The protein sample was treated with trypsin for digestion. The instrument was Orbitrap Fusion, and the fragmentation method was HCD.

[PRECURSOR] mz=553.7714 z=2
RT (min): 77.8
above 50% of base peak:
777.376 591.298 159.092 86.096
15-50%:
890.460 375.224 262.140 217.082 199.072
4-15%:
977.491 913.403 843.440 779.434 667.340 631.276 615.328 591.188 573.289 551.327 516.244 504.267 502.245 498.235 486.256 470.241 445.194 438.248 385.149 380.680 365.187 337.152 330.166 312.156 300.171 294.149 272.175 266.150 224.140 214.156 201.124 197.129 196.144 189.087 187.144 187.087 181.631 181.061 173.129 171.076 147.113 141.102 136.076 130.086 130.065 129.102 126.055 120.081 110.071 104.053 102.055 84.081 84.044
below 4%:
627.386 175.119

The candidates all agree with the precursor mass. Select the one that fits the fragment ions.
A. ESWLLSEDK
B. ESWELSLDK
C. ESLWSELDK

Candidate C: ESLWSELDK. The b and y ions that match come to 7 for A, 6 for B and 11 for C.

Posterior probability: 99%
Labelled peaks:
* 147.11 = y1
* 262.14 = y2
* 375.22 = y3
* 504.27 = y4
* 591.30 = y5
* 777.38 = y6
* 890.46 = y7
* 977.49 = y8
* 217.08 = b2
* 330.17 = b3
* 516.24 = b4
* 129.10 = y1-H2O
* 130.09 = y1-NH3
* 486.26 = y4-H2O
* 573.29 = y5-H2O
* 380.68 = y6-NH3++
* 199.07 = b2-H2O
* 312.16 = b3-H2O
* 498.24 = b4-H2O
* 102.06 = a1
* 189.09 = a2
* 173.13 = int. SL-CO
* 201.12 = int. SL
* 272.18 = int. LW-CO
* 300.17 = int. LW
* 445.19 = int. SELD
* 84.04 = immonium E-H2O
* 84.08 = immonium K-NH3
* 86.10 = immonium L/I
* 159.09 = immonium W